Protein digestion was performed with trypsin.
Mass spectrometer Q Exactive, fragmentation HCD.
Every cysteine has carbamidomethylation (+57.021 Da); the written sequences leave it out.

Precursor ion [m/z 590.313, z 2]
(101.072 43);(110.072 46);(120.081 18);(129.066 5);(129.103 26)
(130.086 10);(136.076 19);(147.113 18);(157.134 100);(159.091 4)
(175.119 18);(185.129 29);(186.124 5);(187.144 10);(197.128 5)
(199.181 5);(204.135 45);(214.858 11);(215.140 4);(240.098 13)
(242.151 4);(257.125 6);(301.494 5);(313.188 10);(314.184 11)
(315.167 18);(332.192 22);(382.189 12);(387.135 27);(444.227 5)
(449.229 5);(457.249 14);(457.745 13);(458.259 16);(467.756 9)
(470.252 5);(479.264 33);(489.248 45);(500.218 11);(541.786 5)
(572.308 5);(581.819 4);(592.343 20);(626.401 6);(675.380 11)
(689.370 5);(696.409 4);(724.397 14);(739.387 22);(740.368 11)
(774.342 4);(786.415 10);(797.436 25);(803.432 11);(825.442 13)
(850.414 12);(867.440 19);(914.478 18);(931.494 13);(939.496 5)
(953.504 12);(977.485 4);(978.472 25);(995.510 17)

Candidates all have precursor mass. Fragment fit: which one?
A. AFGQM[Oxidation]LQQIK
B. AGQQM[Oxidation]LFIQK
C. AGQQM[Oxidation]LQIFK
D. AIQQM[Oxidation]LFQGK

D
Matches among the b and y ions: 1 for A, 3 for B, 3 for C and 10 for D.

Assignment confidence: 0.99
Assigned peaks:
157.134	a2
204.135	y2
101.072	imm Q
479.264	y4
185.129	b2
129.103	y1-H2O
978.472	y8-NH3
739.387	y6
332.192	y3
592.343	y5
867.440	y7
147.113	y1
120.081	imm F
315.167	y3-NH3
995.510	y8
850.414	y7-NH3
675.380	y6-CH4SO
314.184	y3-H2O
130.086	y1-NH3
313.188	b3
257.125	internal QQ
186.124	y2-H2O
242.151	internal IQ